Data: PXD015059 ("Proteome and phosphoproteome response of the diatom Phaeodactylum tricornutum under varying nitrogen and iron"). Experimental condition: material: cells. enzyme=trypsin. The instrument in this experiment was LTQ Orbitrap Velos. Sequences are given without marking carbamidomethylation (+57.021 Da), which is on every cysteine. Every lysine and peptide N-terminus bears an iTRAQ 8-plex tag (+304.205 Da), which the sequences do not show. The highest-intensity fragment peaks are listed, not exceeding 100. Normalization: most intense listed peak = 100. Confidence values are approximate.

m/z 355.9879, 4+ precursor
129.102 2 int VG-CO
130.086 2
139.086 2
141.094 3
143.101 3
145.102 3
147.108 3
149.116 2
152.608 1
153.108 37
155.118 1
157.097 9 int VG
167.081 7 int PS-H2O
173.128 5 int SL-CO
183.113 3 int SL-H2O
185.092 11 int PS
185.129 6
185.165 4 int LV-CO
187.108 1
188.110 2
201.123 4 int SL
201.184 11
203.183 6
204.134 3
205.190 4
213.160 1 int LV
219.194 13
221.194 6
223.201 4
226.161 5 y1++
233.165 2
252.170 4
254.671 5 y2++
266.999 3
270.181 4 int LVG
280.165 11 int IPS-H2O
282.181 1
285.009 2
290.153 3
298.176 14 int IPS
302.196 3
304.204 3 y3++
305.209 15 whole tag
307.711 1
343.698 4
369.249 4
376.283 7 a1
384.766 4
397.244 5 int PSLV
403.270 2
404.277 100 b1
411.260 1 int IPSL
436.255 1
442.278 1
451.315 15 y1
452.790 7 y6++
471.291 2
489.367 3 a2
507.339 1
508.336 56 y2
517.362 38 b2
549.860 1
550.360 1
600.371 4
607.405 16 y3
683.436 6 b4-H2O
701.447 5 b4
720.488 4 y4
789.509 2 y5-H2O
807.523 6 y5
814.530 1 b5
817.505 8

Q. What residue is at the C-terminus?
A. K, that is, lysine.

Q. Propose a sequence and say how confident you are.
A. VIPSLVGK (99%)

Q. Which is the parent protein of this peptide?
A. Glyceraldehyde-3-phosphate dehydrogenase (GapC1, Q9M7R4), residues 259 to 266.

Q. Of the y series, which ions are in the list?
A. y1, y2, y3, y4, y5 and y6.

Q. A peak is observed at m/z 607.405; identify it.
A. The ion y3 gives the peak at m/z 607.405; it corresponds to the last 3 residues (VGK), charge 1+.